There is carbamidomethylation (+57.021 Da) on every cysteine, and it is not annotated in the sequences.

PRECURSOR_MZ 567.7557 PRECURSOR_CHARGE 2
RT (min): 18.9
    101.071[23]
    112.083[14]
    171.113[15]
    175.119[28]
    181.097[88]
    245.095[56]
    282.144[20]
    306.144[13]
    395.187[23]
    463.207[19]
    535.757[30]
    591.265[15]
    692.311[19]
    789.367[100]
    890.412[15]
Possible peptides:
- M[Oxidation]PTPTQQCR	very strong, 99%
PTMs: oxidation on M1
Precursor mass error: +1.0 ppm
Bonds covered: 6 of 8
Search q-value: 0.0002
Taxon: Synechococcus elongatus
Observed mass: 1133.497 Da
Residues whose order the peaks leave open: M1-P2, Q7-C8
Peak assignments: 789.367 is y6+; 181.097 is b2-CH4SO+; 245.095 is b2+; 535.757 is parent-CH4SO++; 175.119 is y1+; 395.187 is y6++; 101.071 is imm. Q; 282.144 is b3-CH4SO+; 692.311 is y5+; 463.207 is y3+; 591.265 is y4+; 890.412 is y7+

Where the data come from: Taxon: Synechococcus elongatus PCC 7942 = FACHB-805. Isolated thylakoid membranes digested in-solution with trypsin (Rapigest, ammonium bicarbonate), C18 StageTip desalting; nanoLC-MS/MS on a Q Exactive in data-dependent top-10 mode; label-free quantification in Progenesis QI. Digest: trypsin. MS instrument: Q Exactive.